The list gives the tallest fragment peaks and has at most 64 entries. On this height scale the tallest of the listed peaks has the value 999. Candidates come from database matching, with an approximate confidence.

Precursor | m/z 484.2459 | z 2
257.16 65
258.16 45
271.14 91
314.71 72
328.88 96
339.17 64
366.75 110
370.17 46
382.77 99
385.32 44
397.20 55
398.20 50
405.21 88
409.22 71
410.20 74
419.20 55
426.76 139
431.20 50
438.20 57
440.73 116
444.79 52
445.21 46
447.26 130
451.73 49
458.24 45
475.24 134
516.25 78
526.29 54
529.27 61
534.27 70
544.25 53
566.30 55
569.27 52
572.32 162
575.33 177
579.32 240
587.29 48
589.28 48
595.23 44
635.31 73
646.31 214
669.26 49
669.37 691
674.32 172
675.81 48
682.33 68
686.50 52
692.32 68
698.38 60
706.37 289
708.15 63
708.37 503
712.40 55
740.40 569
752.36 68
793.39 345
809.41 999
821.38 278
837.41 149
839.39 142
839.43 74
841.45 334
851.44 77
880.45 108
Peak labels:
579.32 → y4
708.37 → y5
809.41 → y6
405.21 → y6^2
880.45 → y7
440.73 → y7^2
674.32 → b6
821.38 → b7
646.31 → a6
793.39 → a7
475.24 → p-18^2
458.24 → int(ATER)
Best candidate: SATEREFK
Confidence in the match: secure, 99%
Mods: none; Chemical formula: C41H66N12O15; Calculated monoisotopic mass: 966.4771 Da; Precursor mass error: +0.2 ppm; Share of listed intensity explained: 38%; Measured neutral mass: 966.477 Da; Order taken from the database: R5-E6

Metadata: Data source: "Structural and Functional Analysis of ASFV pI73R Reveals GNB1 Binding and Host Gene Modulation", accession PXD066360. Sample organism: Sus scrofa domesticus. Sample conditions: strain: WSL (wild boar lung cell line); material: cells; genotype: overexpression of ASFV pI73R-GFP. The proteins underwent trypsin digestion. Which instrument? timsTOF Pro.